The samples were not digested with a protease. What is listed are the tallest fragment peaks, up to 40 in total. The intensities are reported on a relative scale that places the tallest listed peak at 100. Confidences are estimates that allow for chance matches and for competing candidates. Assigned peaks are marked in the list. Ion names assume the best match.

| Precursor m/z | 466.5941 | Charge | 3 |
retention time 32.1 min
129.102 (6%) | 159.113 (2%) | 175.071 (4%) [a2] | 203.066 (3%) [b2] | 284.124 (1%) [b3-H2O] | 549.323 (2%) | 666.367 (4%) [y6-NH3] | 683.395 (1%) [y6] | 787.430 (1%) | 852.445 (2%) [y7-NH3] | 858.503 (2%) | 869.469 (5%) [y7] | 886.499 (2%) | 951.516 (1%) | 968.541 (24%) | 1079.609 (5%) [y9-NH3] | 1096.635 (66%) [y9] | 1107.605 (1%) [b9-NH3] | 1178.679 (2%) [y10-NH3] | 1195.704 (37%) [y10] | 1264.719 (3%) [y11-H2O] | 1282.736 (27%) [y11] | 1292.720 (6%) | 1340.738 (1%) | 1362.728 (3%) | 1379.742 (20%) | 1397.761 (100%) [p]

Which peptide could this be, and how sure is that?
DSVKVWPRRPTG
Chance of being right: 99%

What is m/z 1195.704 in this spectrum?
Ion: y10. m/z: 1195.704. Corresponds to the last 10 residues (VKVWPRRPTG), charge 1+.

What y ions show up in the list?
y6, y7, y9, y10 and y11.

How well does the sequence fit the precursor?
The m/z should be 466.5931 in theory, so the error is +2.1 ppm.